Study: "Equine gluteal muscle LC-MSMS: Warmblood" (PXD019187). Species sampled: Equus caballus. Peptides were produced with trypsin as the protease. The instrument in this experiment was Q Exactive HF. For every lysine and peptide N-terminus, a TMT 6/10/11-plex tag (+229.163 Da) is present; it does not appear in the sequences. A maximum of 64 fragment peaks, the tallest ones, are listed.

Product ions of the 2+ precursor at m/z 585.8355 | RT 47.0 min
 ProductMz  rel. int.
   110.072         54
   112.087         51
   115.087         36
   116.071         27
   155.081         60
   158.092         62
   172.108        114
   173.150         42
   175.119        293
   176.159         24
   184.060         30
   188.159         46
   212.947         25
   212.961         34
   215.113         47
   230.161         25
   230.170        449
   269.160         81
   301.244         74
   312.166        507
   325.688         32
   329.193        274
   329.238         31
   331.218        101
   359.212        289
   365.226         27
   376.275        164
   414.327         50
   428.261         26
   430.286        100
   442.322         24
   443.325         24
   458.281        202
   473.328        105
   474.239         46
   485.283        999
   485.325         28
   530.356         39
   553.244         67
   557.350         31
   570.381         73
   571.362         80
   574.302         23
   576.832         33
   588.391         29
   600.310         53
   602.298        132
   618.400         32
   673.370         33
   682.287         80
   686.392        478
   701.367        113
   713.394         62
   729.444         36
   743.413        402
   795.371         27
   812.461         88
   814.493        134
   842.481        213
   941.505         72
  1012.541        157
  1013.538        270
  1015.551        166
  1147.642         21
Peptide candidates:
- EVIDGVPGR - secure, 99%
Modifications: only the fixed ones
Precursor error: -3.7 ppm
Explained intensity: 64%
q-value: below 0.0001
Neutral mass: 1169.656 Da
Order not shown by the fragments: P7-G8
Ion assignments: 112.087: R-NH3 immonium; 155.081: int(PG); 158.092: y1-NH3+; 175.119: y1+; 215.113: y2-NH3+; 230.170: tag ion; 312.166: y3-NH3+; 329.193: y3+; 331.218: a1+; 359.212: b1+; 428.261: y4+; 430.286: a2+; 458.281: b2+; 485.283: y5+; 571.362: b3+; 576.832: parent-H2O++; 600.310: y6+; 686.392: b4+; 713.394: y7+; 743.413: b5+; 812.461: y8+; 842.481: b6+